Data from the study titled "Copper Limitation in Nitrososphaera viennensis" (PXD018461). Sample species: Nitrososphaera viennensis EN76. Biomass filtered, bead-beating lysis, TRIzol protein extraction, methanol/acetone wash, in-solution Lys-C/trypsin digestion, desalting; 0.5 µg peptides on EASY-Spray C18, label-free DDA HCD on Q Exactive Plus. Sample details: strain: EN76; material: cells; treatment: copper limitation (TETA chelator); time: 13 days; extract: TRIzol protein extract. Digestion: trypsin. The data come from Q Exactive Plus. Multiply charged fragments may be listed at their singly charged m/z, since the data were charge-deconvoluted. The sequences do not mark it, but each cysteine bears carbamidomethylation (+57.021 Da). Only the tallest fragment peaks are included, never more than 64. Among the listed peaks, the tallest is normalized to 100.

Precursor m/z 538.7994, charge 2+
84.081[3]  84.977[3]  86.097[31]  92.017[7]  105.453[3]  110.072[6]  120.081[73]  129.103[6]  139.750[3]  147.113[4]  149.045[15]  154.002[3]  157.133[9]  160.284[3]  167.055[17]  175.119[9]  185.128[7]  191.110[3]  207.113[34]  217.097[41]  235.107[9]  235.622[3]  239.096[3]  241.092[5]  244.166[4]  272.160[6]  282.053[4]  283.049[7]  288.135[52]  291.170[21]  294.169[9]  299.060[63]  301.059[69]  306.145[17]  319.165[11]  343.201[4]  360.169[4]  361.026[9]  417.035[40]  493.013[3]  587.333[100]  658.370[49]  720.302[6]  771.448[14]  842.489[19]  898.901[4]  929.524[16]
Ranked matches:
#1 FSALAPIMAR: high, 99%
PTMs: none; Elemental formula: C49H81N13O12S; Precursor error: -0.5 ppm; Share of listed intensity explained: 60%; Protein: Putative methionine synthase (metH, A0A060HMZ0); Location: 131-140; Protein's organism: Nitrososphaera viennensis; Measured neutral mass: 1075.584 Da
Annotated peaks: y1 (175.119), y5 (587.333), y5(2+) (294.169), y6 (658.370), y7 (771.448), y8 (842.489), y9 (929.524), b2 (235.107), b3 (306.145), y3-17 (360.169), b2-18 (217.097), b3-18 (288.135), a2 (207.113), internal AL-28 (157.133), internal AL (185.128), internal SAL (272.160), L/I immonium (86.097), F immonium (120.081)